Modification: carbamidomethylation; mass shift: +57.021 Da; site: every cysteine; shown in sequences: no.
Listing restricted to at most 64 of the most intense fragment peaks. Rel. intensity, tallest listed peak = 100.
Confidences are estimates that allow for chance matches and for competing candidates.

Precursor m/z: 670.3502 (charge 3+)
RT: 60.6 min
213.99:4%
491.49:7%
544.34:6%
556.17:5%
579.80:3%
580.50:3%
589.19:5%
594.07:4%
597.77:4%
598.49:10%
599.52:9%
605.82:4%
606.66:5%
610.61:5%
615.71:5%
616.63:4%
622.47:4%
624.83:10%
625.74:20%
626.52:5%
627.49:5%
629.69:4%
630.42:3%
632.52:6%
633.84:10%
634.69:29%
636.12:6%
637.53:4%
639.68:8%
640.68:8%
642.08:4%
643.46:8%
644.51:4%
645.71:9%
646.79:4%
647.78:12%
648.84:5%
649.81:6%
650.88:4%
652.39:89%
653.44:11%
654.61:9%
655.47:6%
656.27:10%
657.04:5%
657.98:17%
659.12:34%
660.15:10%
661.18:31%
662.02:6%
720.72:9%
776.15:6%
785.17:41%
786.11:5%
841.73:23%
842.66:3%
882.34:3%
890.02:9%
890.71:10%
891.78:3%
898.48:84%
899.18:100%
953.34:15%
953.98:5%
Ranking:
#1 NVNIEDITEPKPDKPSGR (98%)
Formula: C85H141N25O31 | Bonds covered: 8 of 17 | From protein: Protein ESC2 (ESC2, Q06340) | Protein positions: 92-109 | Organism: Saccharomyces cerevisiae | Measured neutral mass: 2008.029 Da | Stretches of unproven order: N1-V2, D6-E9, P10-K11, K14-R18
Interpreted peaks:
213.99:4% = unknown
491.49:7% = y9++
544.34:6% = y5
556.17:5% = unknown
579.80:3% = unknown
580.50:3% = unknown
589.19:5% = unknown
594.07:4% = unknown
597.77:4% = unknown
598.49:10% = unknown
599.52:9% = unknown
605.82:4% = unknown
606.66:5% = unknown
610.61:5% = unknown
615.71:5% = unknown
616.63:4% = unknown
622.47:4% = unknown
624.83:10% = unknown
625.74:20% = unknown
626.52:5% = unknown
627.49:5% = b11++
629.69:4% = unknown
630.42:3% = unknown
632.52:6% = unknown
633.84:10% = unknown
634.69:29% = unknown
636.12:6% = unknown
637.53:4% = unknown
639.68:8% = unknown
640.68:8% = unknown
642.08:4% = unknown
643.46:8% = unknown
644.51:4% = unknown
645.71:9% = unknown
646.79:4% = unknown
647.78:12% = unknown
648.84:5% = unknown
649.81:6% = unknown
650.88:4% = unknown
652.39:89% = unknown
653.44:11% = unknown
654.61:9% = unknown
655.47:6% = unknown
656.27:10% = unknown
657.04:5% = unknown
657.98:17% = unknown
659.12:34% = y6
660.15:10% = y6 M+1
661.18:31% = unknown
662.02:6% = unknown
720.72:9% = y13++
776.15:6% = unknown
785.17:41% = y14++
786.11:5% = unknown
841.73:23% = y15++
842.66:3% = unknown
882.34:3% = unknown
890.02:9% = unknown
890.71:10% = unknown
891.78:3% = unknown
898.48:84% = y16++
899.18:100% = unknown
953.34:15% = unknown
953.98:5% = unknown

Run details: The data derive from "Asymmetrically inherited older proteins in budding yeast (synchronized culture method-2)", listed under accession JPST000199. The specimen is from Saccharomyces cerevisiae. Sample details: run type: fraction series; material: daughter cells; time: one synchronized cell cycle from virgin G1 cells; fraction: 6. Digestion: trypsin. The experiment used LTQ Orbitrap as its mass spectrometer. Fragment masses are of low resolution, good to about 0.5 m/z.